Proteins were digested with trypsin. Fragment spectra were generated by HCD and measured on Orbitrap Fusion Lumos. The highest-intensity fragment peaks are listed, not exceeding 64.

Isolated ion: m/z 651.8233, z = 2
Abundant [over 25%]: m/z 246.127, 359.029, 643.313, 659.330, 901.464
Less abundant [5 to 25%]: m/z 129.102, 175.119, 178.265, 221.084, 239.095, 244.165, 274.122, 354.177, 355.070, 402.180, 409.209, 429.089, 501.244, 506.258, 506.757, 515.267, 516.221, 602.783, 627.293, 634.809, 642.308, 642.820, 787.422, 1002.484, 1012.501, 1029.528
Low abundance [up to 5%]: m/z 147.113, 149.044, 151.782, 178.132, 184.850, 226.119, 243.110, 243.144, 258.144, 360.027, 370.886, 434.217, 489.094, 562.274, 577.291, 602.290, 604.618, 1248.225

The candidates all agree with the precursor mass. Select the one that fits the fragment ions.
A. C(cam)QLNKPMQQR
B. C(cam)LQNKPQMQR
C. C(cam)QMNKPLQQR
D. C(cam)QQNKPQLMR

Select B (C(cam)LQNKPQMQR).

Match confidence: confident
Matched peaks: 175.119 [y1] | 226.119 [internal PQ] | 243.110 [internal QN] | 243.144 [internal NK] | 246.127 [a2] | 274.122 [b2] | 402.180 [b3] | 434.217 [y3] | 506.757 [y8-NH3²⁺] | 515.267 [y8²⁺] | 516.221 [b4] | 562.274 [y4] | 627.293 [b5-NH3] | 642.308 [y5-NH3] | 642.820 [precursor-H2O²⁺] | 643.313 [precursor-NH3²⁺] | 659.330 [y5] | 787.422 [y6] | 901.464 [y7] | 1012.501 [y8-NH3] | 1029.528 [y8]